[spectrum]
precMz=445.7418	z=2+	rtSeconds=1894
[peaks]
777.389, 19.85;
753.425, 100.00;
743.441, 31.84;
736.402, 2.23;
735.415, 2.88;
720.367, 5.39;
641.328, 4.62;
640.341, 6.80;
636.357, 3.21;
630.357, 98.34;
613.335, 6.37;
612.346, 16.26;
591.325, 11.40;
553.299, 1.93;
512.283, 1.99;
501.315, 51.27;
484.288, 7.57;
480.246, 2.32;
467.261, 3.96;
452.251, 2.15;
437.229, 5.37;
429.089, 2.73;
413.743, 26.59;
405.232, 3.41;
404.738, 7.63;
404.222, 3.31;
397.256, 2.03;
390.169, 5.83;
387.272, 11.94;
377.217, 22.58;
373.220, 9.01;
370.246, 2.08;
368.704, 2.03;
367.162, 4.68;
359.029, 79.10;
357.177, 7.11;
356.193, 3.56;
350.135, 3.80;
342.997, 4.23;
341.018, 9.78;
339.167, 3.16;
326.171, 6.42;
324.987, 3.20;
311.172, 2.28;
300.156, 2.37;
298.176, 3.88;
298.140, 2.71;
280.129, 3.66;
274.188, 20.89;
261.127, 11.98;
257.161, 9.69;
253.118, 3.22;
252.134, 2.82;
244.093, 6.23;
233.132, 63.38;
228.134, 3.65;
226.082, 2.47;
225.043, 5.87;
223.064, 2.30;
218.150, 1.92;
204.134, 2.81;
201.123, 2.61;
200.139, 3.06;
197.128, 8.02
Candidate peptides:
1. M(ox)LENIVR	very strong, 99%
Chemical formula: C37H67N11O12S; Monoisotopic mass: 889.4691 Da; Precursor error: -0.1 ppm; Explained intensity: 53%; Cleavages seen: 5 of 6; Protein match: Protein GrpE (grpE, Q8KCD7); Location: 84-90; Taxon: Chlorobaculum tepidum; Neutral mass: 889.469 Da; Stretches of unproven order: V6-R7
Interpreted peaks: 197.128 b2-CH4SO | 200.139 NI-CO internal | 226.082 EN-H2O internal | 228.134 NI internal | 233.132 a2 | 244.093 EN internal | 257.161 y2-NH3 | 261.127 b2 | 274.188 y2 | 326.171 b3-CH4SO | 339.167 LEN-H2O internal | 357.177 LEN internal | 370.246 y3-NH3 | 387.272 y3 | 390.169 b3 | 413.743 precursor-CH4SO++ | 437.229 precursor-NH3++ | 484.288 y4-NH3 | 501.315 y4 | 553.299 b5-CH4SO | 612.346 y5-H2O | 613.335 y5-NH3 | 630.357 y5 | 743.441 y6

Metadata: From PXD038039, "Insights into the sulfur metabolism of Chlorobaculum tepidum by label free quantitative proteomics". Sample from Chlorobaculum tepidum TLS. The sample: material: extracellular sulfur globules; time: 40 hours post incubation. The protein sample was treated with trypsin for digestion. Fragmentation by HCD.